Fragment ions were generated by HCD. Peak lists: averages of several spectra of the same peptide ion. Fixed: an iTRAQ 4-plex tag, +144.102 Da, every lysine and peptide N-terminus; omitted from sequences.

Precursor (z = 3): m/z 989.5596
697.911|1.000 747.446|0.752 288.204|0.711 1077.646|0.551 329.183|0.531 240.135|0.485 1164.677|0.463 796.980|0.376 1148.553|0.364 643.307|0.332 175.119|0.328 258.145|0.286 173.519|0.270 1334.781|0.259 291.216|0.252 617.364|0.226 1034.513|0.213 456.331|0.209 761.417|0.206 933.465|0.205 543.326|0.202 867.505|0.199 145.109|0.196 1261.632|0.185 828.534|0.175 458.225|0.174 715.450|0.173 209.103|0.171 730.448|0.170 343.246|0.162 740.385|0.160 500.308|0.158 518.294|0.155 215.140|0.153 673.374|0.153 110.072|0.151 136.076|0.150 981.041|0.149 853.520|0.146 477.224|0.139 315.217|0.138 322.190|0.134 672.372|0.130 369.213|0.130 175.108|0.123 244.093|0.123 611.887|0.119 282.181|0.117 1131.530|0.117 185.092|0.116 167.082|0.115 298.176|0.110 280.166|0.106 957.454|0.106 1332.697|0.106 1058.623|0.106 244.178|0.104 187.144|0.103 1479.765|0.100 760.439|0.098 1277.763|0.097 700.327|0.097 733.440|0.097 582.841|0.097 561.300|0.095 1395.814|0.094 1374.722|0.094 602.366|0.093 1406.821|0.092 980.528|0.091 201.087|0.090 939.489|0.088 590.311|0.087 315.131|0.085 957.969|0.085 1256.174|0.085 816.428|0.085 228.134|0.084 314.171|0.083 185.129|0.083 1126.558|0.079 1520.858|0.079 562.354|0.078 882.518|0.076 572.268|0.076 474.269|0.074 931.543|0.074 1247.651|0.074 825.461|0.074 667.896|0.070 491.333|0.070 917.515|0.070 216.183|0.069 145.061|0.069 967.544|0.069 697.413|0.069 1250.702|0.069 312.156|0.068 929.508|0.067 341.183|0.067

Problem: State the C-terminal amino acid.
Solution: Arginine (R)

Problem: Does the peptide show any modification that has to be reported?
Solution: No, none.

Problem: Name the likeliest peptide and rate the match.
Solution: VVIPSREVVVGDVVLINTGDSISADLR
Confidence in the match: confident, 99%

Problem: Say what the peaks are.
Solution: 175.119 is y1, 288.204 is y2, 474.269 is y4, 561.300 is y5, 761.417 is y7, 933.465 is y9, 1034.513 is y10, 1148.553 is y11, 1261.632 is y12, 1374.722 is y13, 1256.174 is y24(2+), 244.178 is b1, 343.246 is b2, 456.331 is b3, 562.354 is b9(2+), 611.887 is b10(2+), 697.911 is b12(2+), 747.446 is b13(2+), 796.980 is b14(2+), 853.520 is b15(2+), 329.183 is y6-NH3(2+), 1131.530 is y11-NH3, 216.183 is a1, 280.166 is internal-IPS-H2O, 298.176 is internal-IPS, 314.171 is internal-DVV, 145.109 is tag ion

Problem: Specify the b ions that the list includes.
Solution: b1, b2, b3, b9, b10, b12, b13, b14 and b15.

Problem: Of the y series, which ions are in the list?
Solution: y1, y2, y4, y5, y7, y9, y10, y11, y12, y13 and y24.